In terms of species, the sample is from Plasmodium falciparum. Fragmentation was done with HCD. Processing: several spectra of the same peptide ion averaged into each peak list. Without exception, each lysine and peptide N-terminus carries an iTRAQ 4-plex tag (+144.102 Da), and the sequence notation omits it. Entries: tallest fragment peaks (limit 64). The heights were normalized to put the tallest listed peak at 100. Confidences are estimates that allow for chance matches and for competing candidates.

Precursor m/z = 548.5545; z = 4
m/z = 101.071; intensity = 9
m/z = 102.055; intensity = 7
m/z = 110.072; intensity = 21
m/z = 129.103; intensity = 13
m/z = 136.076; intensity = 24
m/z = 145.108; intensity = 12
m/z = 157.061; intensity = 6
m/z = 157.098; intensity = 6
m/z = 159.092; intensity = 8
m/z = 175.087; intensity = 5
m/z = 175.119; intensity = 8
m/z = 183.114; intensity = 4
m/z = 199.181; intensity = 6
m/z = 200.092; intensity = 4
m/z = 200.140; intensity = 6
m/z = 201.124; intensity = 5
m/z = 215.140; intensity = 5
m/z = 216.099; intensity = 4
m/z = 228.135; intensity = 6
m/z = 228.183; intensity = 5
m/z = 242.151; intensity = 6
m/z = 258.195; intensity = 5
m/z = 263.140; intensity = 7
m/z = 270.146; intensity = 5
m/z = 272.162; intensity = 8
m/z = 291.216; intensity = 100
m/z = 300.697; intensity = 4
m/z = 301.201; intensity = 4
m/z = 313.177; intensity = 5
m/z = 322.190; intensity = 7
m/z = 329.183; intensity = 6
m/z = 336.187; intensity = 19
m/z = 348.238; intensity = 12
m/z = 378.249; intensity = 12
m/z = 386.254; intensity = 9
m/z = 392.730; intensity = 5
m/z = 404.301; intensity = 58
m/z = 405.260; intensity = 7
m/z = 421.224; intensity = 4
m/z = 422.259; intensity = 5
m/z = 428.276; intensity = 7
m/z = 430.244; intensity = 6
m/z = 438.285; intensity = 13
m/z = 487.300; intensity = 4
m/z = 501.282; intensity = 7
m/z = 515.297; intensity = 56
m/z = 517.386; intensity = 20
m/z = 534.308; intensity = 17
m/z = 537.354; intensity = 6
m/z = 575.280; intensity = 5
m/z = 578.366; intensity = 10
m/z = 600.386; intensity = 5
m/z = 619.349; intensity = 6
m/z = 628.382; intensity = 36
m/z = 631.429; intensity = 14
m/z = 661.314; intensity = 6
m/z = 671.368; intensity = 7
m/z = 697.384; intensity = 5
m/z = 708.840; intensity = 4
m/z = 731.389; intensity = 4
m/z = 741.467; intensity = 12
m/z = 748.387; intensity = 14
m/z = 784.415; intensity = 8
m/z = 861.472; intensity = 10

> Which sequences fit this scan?
LQEILTNNDNNFNLLK
Certainty: firm

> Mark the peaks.
imm. Q: 101.071
imm. E: 102.055
intact tag: 145.108
int. NL-CO: 200.140
int. LT: 215.140
int. TN: 216.099
int. NL: 228.135
b1: 258.195
y1: 291.216
int. LTN: 329.183
b2: 386.254
y2: 404.301
a3: 487.300
b3: 515.297
y3: 517.386
a4: 600.386
b4: 628.382
y4: 631.429
b5: 741.467

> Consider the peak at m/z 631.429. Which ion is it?
m/z 631.429 represents y4, namely the last 4 residues (NLLK), charge 1+.

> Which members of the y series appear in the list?
y1, y2, y3 and y4.